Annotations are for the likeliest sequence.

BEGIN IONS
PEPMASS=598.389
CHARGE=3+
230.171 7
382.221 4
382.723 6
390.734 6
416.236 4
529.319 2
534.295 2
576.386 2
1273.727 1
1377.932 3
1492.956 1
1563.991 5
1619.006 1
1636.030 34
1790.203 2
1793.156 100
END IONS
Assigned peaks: 1377.93 (y5) | 1492.96 (y6 +D) | 416.24 (b2 +(tmt)-AD) | 529.32 (b3 +I) | 1793.16 (precursor) | 230.17 (intact tag)
Top hit: (tmt)-ADIK(tmt)K(tmt)C(pam)K(tmt)
Chance of being right: 90%
Monoisotopic mass: 1792.1416 Da | Intensity explained: 65% | Bond coverage: 3 of 6 | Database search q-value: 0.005 | Observed mass: 1792.145 Da

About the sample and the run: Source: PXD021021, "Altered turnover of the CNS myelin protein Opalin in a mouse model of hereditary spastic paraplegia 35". Species sampled: Mus musculus. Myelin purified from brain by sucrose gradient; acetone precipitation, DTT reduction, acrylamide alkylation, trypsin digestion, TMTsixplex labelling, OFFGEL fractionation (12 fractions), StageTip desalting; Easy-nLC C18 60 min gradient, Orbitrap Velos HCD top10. Sample details: material: brain myelin; mixed conditions: wild type and FA2H knockout at 6, 13 and 17 months. The peptides come from proteins digested with trypsin. Spectra from LTQ Orbitrap Velos. Fragment m/z values are singly charged equivalents where a charge could be assigned, and as recorded otherwise.